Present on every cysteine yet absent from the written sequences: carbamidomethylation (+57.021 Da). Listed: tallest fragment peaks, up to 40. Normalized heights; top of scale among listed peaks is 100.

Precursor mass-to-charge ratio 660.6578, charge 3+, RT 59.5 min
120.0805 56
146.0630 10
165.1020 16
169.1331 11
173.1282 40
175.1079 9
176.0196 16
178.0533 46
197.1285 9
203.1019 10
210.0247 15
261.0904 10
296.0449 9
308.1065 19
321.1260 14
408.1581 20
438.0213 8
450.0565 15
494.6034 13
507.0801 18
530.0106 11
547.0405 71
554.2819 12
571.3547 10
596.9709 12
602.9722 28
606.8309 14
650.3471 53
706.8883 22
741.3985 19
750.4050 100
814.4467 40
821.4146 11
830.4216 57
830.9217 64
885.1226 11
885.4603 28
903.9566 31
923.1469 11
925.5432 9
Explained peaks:
mz,ion
120.0805,imm F
146.0630,a(1)
169.1331,int PV-CO
197.1285,int PV
308.1065,int FC
321.1260,b(2)
571.3547,y(5)
602.9722,y(16)+++
606.8309,y(11)++
650.3471,y(12)++
706.8883,y(13)++
741.3985,y(14)-H2O++
750.4050,y(14)++
821.4146,y(15)-H2O++
830.4216,y(15)++
830.9217,y(15)++ isotope
903.9566,y(16)++
925.5432,y(8)
Top hit: [Acetyl]-MFCSISGETPKEPVISR (0.99)
Elemental formula: C85H138N22O28S2
Precursor error: +1.2 ppm
Share of listed intensity explained: 55%
Backbone bonds with an ion: 8 of 16
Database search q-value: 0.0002
Precursor neutral mass: 1978.952 Da
Order not fixed by the main ion series: G7-T9, P10-E12, P13-R17

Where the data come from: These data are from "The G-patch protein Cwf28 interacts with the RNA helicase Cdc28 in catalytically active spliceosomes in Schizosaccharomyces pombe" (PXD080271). Sample source (organism): Schizosaccharomyces pombe. Tandem affinity purification of Cwf28-TAP complexes; DTT reduction, iodoacetamide alkylation, overnight trypsin digestion, C18 microtip cleanup; nanoLC C18 60-min gradient on Orbitrap Elite, DDA Top15 HCD; technical duplicates; MaxQuant iBAQ. Conditions of this sample: strain: h- cwf28-TAP::KanMX4; genotype: Cwf28 C-terminally TAP-tagged; material: tandem affinity purification eluate from cells; treatment: bait: Cwf28-TAP; medium: YE + 5S, 32 °C; extract: tandem affinity purification, tryptic digest. enzyme=trypsin. Acquired on LTQ Orbitrap Elite with HCD.